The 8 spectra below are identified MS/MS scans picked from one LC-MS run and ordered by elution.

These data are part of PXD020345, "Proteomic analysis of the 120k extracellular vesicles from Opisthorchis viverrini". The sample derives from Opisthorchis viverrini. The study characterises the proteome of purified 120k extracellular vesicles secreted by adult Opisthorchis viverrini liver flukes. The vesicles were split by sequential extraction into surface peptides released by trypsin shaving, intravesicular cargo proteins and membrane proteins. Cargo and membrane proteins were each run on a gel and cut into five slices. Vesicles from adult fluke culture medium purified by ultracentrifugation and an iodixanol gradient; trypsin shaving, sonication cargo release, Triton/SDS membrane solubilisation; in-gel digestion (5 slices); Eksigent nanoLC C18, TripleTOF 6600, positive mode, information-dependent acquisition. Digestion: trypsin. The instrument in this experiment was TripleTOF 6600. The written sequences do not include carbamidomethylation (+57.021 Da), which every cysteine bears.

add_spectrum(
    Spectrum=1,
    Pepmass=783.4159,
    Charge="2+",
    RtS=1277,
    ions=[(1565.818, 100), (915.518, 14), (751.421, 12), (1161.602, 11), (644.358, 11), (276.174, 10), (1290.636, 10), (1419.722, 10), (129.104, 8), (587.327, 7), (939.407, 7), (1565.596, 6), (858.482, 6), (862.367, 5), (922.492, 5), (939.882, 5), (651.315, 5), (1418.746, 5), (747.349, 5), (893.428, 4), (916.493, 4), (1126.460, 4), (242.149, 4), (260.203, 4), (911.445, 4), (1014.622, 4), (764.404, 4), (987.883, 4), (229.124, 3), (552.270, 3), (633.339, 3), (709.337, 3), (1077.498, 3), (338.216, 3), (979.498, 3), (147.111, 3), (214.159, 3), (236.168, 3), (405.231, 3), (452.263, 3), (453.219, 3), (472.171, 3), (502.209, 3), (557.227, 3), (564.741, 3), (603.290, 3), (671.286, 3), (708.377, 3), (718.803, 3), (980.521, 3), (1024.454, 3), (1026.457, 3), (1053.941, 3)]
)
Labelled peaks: 147.111 -> y1, 260.203 -> y2, 587.327 -> y5, 644.358 -> y6, 858.482 -> y8, 915.518 -> y9, 1014.622 -> y10, 1161.602 -> y11, 1290.636 -> y12, 1418.746 -> y13, 276.174 -> b2, 552.270 -> b4, 651.315 -> b5, 922.492 -> b8, 979.498 -> b9, 603.290 -> b11++, 1419.722 -> b13, 129.104 -> y1-H2O, 453.219 -> b8-NH3++, 751.421 -> precursor-CH4SO++, 1565.818 -> precursor
Proposed peptides:
* FKEM(ox)VGTIGPETIK (confidence 99%)
Chemical formula: C70H116N16O22S
Matched intensity: 67%
Protein's organism: Opisthorchis viverrini

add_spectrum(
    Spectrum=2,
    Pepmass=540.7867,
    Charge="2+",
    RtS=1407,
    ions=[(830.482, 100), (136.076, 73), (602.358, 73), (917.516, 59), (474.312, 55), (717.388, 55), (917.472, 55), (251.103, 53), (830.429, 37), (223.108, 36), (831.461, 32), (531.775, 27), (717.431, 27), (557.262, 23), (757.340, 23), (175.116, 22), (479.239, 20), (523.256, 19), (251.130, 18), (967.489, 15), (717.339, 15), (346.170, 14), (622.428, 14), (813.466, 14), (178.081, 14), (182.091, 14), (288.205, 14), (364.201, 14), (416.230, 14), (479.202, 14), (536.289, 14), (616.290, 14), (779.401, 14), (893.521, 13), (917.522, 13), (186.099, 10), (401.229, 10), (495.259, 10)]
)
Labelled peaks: 175.116 -> y1, 288.205 -> y2, 474.312 -> y4, 602.358 -> y5, 717.388 -> y6, 830.482 -> y7, 917.516 -> y8, 251.103 -> b2, 479.202 -> b4, 813.466 -> y7-NH3, 346.170 -> b3-H2O, 223.108 -> a2, 531.775 -> precursor-H2O++, 136.076 -> imm(Y)
Proposed peptides:
* YSLDQSVLR (confidence 99%)
Chemical formula: C47H77N13O16
Matched intensity: 57%
Protein's organism: Opisthorchis viverrini

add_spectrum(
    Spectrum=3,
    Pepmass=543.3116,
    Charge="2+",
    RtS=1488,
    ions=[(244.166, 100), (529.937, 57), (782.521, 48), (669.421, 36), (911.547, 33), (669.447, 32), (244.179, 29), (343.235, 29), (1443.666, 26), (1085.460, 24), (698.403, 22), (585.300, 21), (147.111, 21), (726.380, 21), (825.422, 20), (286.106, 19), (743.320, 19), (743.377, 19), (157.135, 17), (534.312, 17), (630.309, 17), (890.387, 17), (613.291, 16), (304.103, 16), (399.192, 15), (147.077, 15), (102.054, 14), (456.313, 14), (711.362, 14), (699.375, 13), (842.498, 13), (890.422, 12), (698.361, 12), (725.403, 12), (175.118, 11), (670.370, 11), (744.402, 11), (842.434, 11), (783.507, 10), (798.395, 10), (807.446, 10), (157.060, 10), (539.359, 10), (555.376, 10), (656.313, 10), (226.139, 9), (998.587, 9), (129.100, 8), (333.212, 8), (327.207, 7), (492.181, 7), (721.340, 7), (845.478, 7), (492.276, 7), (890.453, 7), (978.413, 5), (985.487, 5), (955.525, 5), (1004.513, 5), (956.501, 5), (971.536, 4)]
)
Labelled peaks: 147.111 -> y1, 244.166 -> y2, 343.235 -> y3, 456.313 -> y4, 555.376 -> y5, 669.421 -> y6, 782.521 -> y7, 911.547 -> y8, 998.587 -> y9, 304.103 -> b3, 630.309 -> b6, 743.377 -> b7, 842.434 -> b8, 129.100 -> y1-H2O, 157.060 -> b2-H2O, 286.106 -> b3-H2O, 399.192 -> b4-H2O, 613.291 -> b6-NH3, 725.403 -> b7-H2O, 726.380 -> b7-NH3, 825.422 -> b8-NH3, 147.077 -> a2, 534.312 -> precursor-H2O++, 102.054 -> imm(E)
Proposed peptides:
* SSELNVLVPK (confidence 99%)
Chemical formula: C48H84N12O16
Matched intensity: 51%

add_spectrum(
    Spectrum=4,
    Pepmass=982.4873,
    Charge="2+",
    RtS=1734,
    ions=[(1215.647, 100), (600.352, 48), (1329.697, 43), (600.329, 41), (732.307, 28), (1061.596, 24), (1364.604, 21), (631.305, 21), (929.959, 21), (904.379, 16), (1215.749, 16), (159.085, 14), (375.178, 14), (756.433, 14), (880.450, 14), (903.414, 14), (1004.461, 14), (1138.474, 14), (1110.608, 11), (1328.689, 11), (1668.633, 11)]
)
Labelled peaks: 600.352 -> y5, 756.433 -> y7, 1061.596 -> y10, 1215.647 -> y12, 1329.697 -> y13, 880.450 -> y17++, 375.178 -> b4, 903.414 -> b9, 1364.604 -> b14, 732.307 -> b7-NH3
Proposed peptides:
* GM(ox)LGPYNPGGTFGVPQSLR (confidence 90%)
Chemical formula: C87H134N24O26S
Matched intensity: 63%
Protein's organism: Opisthorchis viverrini

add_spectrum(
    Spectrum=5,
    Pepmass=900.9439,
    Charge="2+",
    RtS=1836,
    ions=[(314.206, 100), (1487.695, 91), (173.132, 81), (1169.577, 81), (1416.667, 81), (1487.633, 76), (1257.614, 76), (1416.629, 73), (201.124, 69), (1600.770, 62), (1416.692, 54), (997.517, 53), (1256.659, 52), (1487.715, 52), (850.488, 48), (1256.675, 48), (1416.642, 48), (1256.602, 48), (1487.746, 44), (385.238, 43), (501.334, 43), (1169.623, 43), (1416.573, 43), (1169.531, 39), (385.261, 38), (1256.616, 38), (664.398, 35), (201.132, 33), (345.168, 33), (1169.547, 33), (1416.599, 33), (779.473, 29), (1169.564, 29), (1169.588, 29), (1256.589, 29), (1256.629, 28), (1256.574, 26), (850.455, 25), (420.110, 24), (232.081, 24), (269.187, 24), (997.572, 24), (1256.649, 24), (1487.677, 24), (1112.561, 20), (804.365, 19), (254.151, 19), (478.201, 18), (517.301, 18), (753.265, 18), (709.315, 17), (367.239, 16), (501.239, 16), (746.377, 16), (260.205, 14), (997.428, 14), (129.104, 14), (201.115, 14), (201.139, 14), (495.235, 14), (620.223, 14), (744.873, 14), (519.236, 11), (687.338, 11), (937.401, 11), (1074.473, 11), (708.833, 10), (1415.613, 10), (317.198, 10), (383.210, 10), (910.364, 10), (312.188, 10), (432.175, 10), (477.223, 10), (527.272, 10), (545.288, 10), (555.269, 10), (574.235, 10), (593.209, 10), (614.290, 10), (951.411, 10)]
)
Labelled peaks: 260.205 -> y2, 501.334 -> y4, 664.398 -> y5, 850.455 -> y7, 997.517 -> y8, 1112.561 -> y9, 1169.588 -> y10, 1256.616 -> y11, 1416.642 -> y12, 708.833 -> y12++, 1487.677 -> y13, 1600.770 -> y14, 201.124 -> b2, 314.206 -> b3, 385.238 -> b4, 545.288 -> b5, 804.365 -> b8, 951.411 -> b9, 129.104 -> y1-H2O, 367.239 -> b4-H2O, 527.272 -> b5-H2O, 614.290 -> b6-H2O, 173.132 -> a2
Proposed peptides:
* TVLACSGDFADYQLLK (confidence 99%)
Chemical formula: C80H125N19O26S
Matched intensity: 31%
Protein's organism: Opisthorchis viverrini

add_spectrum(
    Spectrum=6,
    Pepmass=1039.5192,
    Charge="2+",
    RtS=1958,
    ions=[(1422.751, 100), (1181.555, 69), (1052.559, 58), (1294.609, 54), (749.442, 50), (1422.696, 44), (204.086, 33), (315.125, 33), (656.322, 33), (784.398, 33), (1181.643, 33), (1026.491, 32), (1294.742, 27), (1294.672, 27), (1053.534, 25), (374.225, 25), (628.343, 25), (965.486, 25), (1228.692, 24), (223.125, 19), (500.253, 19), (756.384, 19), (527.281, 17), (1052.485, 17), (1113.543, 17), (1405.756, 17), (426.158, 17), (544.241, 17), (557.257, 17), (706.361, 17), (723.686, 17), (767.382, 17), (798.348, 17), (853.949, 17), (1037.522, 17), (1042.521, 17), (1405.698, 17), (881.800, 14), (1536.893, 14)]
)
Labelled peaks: 749.442 -> y6, 965.486 -> y8, 1052.559 -> y9, 1181.555 -> y10, 1294.672 -> y11, 1422.696 -> y12, 853.949 -> y15++, 557.257 -> b5, 656.322 -> b6, 784.398 -> b7, 1026.491 -> b9, 1113.543 -> b10, 1405.698 -> y12-NH3, 767.382 -> b7-NH3, 756.384 -> a7, 315.125 -> EGQ internal
Proposed peptides:
* LEEGQVQLESSEFLDNLK (confidence 90%)
Chemical formula: C90H144N22O34
Matched intensity: 47%

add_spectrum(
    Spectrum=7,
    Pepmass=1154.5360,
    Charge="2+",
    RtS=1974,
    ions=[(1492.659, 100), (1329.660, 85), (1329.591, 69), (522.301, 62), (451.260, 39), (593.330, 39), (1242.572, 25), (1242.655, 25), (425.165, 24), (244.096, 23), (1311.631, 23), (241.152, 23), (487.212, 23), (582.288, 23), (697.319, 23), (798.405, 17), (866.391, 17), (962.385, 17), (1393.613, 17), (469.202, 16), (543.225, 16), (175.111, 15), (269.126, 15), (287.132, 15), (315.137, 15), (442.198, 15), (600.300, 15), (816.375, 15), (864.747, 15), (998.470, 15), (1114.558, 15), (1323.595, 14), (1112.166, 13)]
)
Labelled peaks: 175.111 -> y1, 451.260 -> y3, 522.301 -> y4, 593.330 -> y5, 1242.572 -> y10, 1329.660 -> y11, 1492.659 -> y12, 287.132 -> b3, 487.212 -> b5, 600.300 -> b6, 816.375 -> b8, 1311.631 -> y11-H2O, 269.126 -> b3-H2O, 469.202 -> b5-H2O, 582.288 -> b6-H2O, 697.319 -> b7-H2O, 962.385 -> b9-NH3
Proposed peptides:
* TANEALDTYSEDYEIAAYLR (confidence 90%)
Chemical formula: C101H150N24O38
Matched intensity: 62%
Protein's organism: Opisthorchis viverrini

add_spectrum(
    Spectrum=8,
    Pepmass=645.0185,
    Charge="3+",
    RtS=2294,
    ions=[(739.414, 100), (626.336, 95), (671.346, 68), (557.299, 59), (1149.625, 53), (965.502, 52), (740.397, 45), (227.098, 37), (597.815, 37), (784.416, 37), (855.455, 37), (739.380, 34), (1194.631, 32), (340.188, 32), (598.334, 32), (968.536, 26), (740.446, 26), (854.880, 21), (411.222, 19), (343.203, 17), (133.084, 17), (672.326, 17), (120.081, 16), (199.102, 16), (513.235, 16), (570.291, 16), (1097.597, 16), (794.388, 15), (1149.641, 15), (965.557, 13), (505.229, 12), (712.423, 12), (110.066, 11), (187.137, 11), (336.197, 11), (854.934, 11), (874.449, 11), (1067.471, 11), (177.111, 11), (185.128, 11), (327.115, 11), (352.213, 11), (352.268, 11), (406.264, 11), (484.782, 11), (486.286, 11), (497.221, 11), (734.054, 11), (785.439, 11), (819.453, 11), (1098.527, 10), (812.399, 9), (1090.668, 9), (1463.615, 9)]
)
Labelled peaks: 557.299 -> y5, 671.346 -> y6, 784.416 -> y7, 855.455 -> y8, 968.536 -> y9, 484.782 -> y9++, 1097.597 -> y10, 1194.631 -> y11, 597.815 -> y11++, 513.235 -> b4, 626.336 -> b5, 739.414 -> b6, 965.502 -> b8, 1149.625 -> b10, 785.439 -> b14-NH3++, 110.066 -> a1, 598.334 -> a5, 185.128 -> LA internal, 199.102 -> PE-CO internal, 227.098 -> PE internal, 340.188 -> IPE internal, 411.222 -> PELA internal, 120.081 -> imm(F)
Proposed peptides:
* HDFLLIPELAINPLGDR (confidence 99%)
Chemical formula: C89H141N23O25
Matched intensity: 65%
Protein's organism: Opisthorchis viverrini